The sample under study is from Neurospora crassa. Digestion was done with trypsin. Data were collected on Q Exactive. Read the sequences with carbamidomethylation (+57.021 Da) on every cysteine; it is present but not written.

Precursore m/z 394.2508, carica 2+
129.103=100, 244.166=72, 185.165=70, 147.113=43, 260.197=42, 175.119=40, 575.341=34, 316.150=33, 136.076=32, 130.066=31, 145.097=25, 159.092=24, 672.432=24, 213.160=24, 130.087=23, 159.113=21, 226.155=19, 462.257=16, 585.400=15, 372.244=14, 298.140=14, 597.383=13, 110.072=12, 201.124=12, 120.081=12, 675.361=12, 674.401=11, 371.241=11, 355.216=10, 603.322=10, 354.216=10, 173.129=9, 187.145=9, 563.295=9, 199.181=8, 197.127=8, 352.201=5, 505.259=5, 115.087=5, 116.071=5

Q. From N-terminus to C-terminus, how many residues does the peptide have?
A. It has 7 residues.

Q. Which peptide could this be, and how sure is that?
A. IVLSDLK
Reliability: 0.99

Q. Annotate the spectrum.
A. 129.103: y(1)-H2O, 185.165: a(2), 147.113: y(1), 260.197: y(2), 575.341: y(5), 316.150: LSD internal, 213.160: b(2), 130.087: y(1)-NH3, 462.257: y(4), 298.140: LSD-H2O internal

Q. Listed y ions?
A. y1, y2, y4 and y5.

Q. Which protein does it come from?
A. Replication protein A subunit (rpa-1, Q1K7R9), residues 52 to 58.

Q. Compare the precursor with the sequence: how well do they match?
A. Expected m/z 394.2498; deviation +2.5 ppm.

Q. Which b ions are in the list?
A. b2.